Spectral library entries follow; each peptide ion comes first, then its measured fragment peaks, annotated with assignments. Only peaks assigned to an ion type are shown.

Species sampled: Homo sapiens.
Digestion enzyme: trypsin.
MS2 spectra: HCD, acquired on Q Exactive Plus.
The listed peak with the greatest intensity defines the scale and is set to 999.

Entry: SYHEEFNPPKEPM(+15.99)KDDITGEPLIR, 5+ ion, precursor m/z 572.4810
102.06 269 imm. E
110.07 155 imm. H
120.08 171 imm. F
136.08 63 imm. Y
159.08 74 int. TG
175.12 248 y1
183.15 128 int. PL-CO
187.07 122 int. GE
211.14 88 int. PL
223.11 101 a2
226.15 36 int. PK
249.67 679 y4^2
267.11 50 int. HE
271.18 53 y2-NH3
288.20 258 y2
323.21 49 int. PPK
370.15 67 b3-H2O
388.16 141 b3
401.29 376 y3
445.67 39 b7-NH3^2
452.25 34 int. PPKE
481.31 63 y4-NH3
498.34 999 y4
517.20 95 b4
646.25 132 b5
654.29 55 b16^3
666.40 48 y6-H2O
679.81 41 b11^2
684.41 86 y6
793.31 101 b6
890.33 40 b7-NH3
907.36 198 b7
Reliability: very strong, 99%

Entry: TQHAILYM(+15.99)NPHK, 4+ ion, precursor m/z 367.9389
101.07 75 imm. Q
110.07 690 imm. H
129.10 435 y1-H2O
130.09 294 y1-NH3
136.08 999 imm. Y
147.11 309 y1
266.16 102 y2-H2O
284.17 174 y2
349.16 93 b3-H2O
363.21 69 y3-H2O
381.22 337 y3
403.19 82 y6^2
420.20 77 b4-H2O
438.21 81 b4
478.24 83 y4-NH3
495.27 60 y4
551.29 68 b5
578.30 150 y5-CH4SO
642.30 174 y5
741.37 109 y6-CH4SO
805.36 116 y6
Reliability: very strong, 99%